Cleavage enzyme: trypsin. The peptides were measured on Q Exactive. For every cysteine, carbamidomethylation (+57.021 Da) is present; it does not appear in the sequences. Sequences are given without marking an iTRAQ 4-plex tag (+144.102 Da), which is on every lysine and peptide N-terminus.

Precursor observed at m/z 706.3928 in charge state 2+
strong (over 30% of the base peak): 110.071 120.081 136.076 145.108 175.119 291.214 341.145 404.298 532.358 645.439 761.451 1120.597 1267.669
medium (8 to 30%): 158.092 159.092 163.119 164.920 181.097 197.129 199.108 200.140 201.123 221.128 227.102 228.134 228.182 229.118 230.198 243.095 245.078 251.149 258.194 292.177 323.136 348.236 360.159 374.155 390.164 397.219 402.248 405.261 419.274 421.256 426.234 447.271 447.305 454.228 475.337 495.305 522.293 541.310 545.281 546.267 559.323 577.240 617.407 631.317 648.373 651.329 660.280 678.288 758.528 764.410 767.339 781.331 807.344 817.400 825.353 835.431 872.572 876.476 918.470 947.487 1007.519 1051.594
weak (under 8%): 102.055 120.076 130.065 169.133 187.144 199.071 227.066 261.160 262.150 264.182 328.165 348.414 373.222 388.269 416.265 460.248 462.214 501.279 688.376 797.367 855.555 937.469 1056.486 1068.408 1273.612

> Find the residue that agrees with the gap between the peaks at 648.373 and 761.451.
The gap comes to 113.078. The residue that fits is leucine or isoleucine (L/I), residue mass 113.084.

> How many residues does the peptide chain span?
Number of residues: 11.

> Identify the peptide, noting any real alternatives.
#1 FIMDLVSSLSR, probability 0.99

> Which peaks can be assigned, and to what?
175.12	y1+
262.15	y2+
648.37	y6+
761.45	y7+
876.48	y8+
1007.52	y9+
1120.60	y10+
292.18	b1+
405.26	b2+
651.33	b4+
764.41	b5+
158.09	y1-NH3+
264.18	a1+
360.16	internal-IMD
120.08	immonium F
145.11	cleaved tag

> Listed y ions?
y1, y2, y6, y7, y8, y9 and y10.